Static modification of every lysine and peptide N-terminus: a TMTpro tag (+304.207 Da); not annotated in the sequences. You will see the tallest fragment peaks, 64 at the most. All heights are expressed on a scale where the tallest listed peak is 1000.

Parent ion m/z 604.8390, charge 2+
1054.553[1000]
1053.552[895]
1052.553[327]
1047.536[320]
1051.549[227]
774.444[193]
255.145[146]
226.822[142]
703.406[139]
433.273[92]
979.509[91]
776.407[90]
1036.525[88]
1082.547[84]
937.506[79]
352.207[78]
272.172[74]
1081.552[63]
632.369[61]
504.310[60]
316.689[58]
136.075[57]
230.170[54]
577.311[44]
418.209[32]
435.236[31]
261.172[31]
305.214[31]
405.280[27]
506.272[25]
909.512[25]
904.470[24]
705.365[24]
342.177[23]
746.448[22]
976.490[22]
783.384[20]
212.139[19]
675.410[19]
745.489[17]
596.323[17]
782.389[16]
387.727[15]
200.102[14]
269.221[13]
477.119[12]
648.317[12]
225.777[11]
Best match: QAQAAYPR 99%
Monoisotopic mass: 1207.6634 Da
Precursor mass error: +0.0 ppm
Intensity explained: 26%
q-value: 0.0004
Precursor neutral mass: 1207.663 Da
Order taken from the database: P7-R8
Fragment ions: 136.075 (imm Y), 255.145 (y2-NH3), 272.172 (y2), 305.214 (cleaved tag), 342.177 (internal AQAA), 405.280 (a1), 418.209 (y3-NH3), 433.273 (b1), 435.236 (y3), 504.310 (b2), 506.272 (y4), 577.311 (y5), 596.323 (p-NH3^2+), 632.369 (b3), 675.410 (a4), 703.406 (b4), 705.365 (y6), 746.448 (a5), 774.444 (b5), 776.407 (y7), 909.512 (a6), 937.506 (b6)

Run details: Protein digestion was performed with trypsin. Spectrometer: Orbitrap Fusion Lumos.